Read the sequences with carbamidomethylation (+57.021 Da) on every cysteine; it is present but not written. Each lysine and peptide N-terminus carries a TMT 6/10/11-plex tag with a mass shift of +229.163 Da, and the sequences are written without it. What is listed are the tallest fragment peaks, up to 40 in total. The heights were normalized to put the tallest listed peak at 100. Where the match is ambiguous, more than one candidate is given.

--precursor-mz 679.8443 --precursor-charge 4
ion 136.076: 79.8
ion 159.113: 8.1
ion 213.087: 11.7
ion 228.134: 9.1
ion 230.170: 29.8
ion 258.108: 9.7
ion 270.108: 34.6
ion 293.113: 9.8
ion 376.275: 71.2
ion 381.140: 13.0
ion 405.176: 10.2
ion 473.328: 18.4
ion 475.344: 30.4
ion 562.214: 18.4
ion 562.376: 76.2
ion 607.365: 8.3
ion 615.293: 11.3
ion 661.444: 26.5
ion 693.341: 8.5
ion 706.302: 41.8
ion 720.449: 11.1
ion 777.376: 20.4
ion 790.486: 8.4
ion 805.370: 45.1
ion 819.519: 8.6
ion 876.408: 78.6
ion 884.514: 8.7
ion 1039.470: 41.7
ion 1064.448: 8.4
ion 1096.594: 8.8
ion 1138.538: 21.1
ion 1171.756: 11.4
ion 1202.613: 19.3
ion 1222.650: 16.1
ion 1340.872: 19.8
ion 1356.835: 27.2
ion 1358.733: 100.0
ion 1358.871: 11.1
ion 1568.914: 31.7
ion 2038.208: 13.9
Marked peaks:
m/z 136.076: imm Y
m/z 228.134: internal-VQ
m/z 230.170: whole tag
m/z 258.108: internal-QE
m/z 270.108: internal-PGD
m/z 293.113: internal-YE
m/z 376.275: y1
m/z 475.344: y2
m/z 562.214: internal-PGDYE
m/z 562.376: y3
m/z 661.444: y4
m/z 706.302: b5
m/z 777.376: a6
m/z 790.486: y5
m/z 805.370: b6
m/z 876.408: b7
m/z 1039.470: b8
m/z 1138.538: b9
m/z 1222.650: y9
Peptide call: DGSCGVAYVVQEPGDYEVSVK
Confidence: very strong
Chemical formula: C113[13C]8H188N26[15N]2O40S; Monoisotopic mass: 2715.3467 Da; Error: +0.5 ppm; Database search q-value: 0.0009; From protein: Filamin-A (FLNA, P21333); Residues: 2290-2310; Protein's organism: Homo sapiens; Precursor neutral mass: 2715.348 Da; Residues whose order the peaks leave open: D1-G5, V10-E12, P13-Y16

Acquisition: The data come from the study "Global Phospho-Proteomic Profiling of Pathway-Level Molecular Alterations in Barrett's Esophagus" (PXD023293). The sample was obtained from Homo sapiens. The sample: material: esophageal biopsy; multiplexed: Barrett's esophagus, paired adjacent normal and non-Barrett's control biopsies. Enzyme: trypsin. Source instrument: Q Exactive HF-X. Multiply charged fragments may be listed at their singly charged m/z, since the data were charge-deconvoluted.